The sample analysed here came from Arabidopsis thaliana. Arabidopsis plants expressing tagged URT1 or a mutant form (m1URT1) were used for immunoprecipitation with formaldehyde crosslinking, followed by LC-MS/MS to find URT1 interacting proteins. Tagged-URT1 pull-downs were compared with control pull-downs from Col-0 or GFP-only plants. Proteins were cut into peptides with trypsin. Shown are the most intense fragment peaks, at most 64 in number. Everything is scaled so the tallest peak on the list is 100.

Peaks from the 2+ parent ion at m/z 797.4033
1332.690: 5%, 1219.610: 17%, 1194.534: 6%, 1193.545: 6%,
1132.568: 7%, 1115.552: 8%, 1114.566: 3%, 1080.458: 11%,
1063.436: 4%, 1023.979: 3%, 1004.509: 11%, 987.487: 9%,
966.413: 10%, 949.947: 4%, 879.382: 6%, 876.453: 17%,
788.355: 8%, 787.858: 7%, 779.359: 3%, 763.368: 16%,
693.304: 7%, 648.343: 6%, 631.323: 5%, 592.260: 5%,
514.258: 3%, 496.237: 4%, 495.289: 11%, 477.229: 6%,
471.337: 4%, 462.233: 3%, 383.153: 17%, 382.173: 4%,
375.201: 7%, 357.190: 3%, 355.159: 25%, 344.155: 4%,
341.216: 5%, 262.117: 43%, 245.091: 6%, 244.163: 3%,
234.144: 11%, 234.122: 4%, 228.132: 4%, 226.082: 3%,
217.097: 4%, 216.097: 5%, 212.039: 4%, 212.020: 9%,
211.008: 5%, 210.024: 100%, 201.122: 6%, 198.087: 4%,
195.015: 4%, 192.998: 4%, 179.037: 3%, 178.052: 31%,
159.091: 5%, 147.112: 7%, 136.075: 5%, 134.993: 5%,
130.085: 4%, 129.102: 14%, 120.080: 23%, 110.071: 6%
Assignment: FNLSQQIDH[Oxidation]PGPPK (prob. 0.75); alternatively FNLSQQIDHP[Oxidation]GPPK (prob. 0.15)
Same sequence; the site is what is uncertain.
Observed mass: 1592.792 Da
Peak identities (top candidate):
- 110.071: Imm-H
- 120.080: Imm-F
- 129.102: y1-H2O
- 130.085: y1-NH3
- 147.112: y1
- 234.122: a2
- 244.163: y2
- 245.091: b2-NH3
- 262.117: b2
- 341.216: y3
- 344.155: internal SQQ
- 357.190: b3-H2O
- 375.201: b3
- 382.173: internal IDH[Oxidation]
- 462.233: b4
- 495.289: y5
- 648.343: y6
- 763.368: y7
- 876.453: y8
- 987.487: y9-NH3
- 1004.509: y9
- 1114.566: y10-H2O
- 1115.552: y10-NH3
- 1132.568: y10
- 1219.610: y11
- 1332.690: y12